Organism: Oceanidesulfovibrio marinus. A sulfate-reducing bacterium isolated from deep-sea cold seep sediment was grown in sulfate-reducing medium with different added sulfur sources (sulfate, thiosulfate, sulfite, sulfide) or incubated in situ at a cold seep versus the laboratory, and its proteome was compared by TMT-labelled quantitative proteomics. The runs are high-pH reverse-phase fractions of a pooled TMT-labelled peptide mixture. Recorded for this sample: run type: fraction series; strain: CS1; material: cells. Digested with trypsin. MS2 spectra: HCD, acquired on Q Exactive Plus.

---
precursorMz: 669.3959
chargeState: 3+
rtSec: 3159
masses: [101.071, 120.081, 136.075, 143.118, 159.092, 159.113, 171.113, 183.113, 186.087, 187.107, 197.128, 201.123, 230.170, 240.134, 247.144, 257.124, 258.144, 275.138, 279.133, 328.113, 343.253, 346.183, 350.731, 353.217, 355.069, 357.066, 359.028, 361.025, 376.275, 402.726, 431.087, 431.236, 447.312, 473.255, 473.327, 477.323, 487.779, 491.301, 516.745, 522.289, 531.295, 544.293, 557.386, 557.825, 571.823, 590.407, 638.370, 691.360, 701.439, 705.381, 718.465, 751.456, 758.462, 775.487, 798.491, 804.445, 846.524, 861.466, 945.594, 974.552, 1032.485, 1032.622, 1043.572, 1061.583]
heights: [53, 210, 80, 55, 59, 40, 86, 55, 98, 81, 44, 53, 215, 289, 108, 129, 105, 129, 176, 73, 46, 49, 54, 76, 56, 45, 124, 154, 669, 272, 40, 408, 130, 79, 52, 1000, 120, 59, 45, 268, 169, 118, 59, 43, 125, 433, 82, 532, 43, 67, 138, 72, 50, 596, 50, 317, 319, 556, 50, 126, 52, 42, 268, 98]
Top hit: [+229.1629]-GADAFLGLSVAGQLTK[+229.1629]
Est. probability: 99%
Calculated monoisotopic mass: 2005.1614 Da | Explained intensity: 68% | Backbone bonds with an ion: 13 of 15 | Order not shown by the fragments: G1-D3
Peak assignments: imm Q (101.071) | imm F (120.081) | internal LG-CO (143.118) | internal SV-CO (159.113) | internal LG (171.113) | internal LS-H2O (183.113) | internal GQ (186.087) | internal SV (187.107) | internal LS (201.123) | whole tag (230.170) | internal GLS-H2O (240.134) | internal AGQ (257.124) | internal GLS (258.144) | y4-H2O^2 (350.731) | y1 (376.275) | b3 (473.255) | y2 (477.323) | b4 (544.293) | y3 (590.407) | b5 (691.360) | y4-NH3 (701.439) | y4 (718.465) | y5-NH3 (758.462) | y5 (775.487) | b6 (804.445) | y6 (846.524) | b7 (861.466) | y7 (945.594) | b8 (974.552) | y8 (1032.622) | b9-H2O (1043.572) | b9 (1061.583)
Apparently also in the isolation window: [+229.1629]-SLM[+15.9949]QPDDLILFDK[+229.1629], charge 3, m/z 670.37; its peaks: y2 (491.301) | y3 (638.370) | b4 (705.381) | y4 (751.456) | b7 (1032.485)